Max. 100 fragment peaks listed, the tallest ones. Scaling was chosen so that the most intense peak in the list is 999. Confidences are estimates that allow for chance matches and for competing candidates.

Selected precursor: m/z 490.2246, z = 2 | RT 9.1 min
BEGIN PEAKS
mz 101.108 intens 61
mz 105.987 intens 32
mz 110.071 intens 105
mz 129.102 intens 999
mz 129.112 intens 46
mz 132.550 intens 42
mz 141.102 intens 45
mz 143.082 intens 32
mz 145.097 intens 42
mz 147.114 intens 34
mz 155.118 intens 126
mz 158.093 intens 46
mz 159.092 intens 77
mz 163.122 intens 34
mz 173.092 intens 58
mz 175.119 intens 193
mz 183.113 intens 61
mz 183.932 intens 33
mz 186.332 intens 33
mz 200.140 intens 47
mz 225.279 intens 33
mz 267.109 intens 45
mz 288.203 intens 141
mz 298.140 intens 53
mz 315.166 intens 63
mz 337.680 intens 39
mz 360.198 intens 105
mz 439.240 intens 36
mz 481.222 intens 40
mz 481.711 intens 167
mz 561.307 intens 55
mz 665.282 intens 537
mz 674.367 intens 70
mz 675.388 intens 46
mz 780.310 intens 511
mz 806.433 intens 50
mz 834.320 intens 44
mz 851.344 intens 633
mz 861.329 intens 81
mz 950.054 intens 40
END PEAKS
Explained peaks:
* 175.119 = y1 +R
* 665.282 = y5
* 780.310 = y6 +D
* 851.344 = y7 +A
* 200.140 = b2 +KA
* 315.166 = b3 +D
* 158.093 = y1-NH3
* 834.320 = y7-NH3
* 183.113 = b2-NH3
* 298.140 = b3-NH3
* 101.108 = a1
* 481.222 = p-H2O(2+)
* 481.711 = p-NH3(2+)
* 129.112 = immonium R
* 159.092 = immonium W
Rank 1: KADGSC(+57.02)WR, 0.99
Modifications: carbamidomethylation on C6 | Formula: C40H62N14O13S | Calculated mass: 978.4341 Da | Error: +0.5 ppm | Backbone bonds with an ion: 4 of 7 | From protein: Lipocalin (LIPO, B5XGC5) | Position in protein: 77-84 | Measured neutral mass: 978.435 Da

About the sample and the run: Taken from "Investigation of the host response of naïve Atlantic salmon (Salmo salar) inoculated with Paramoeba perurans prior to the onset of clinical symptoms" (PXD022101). Sample organism: Salmo salar. Recorded for this sample: material: blood serum. Proteins were subjected to digestion with trypsin. The fragmentation method was HCD, and the measurements were made on Q Exactive.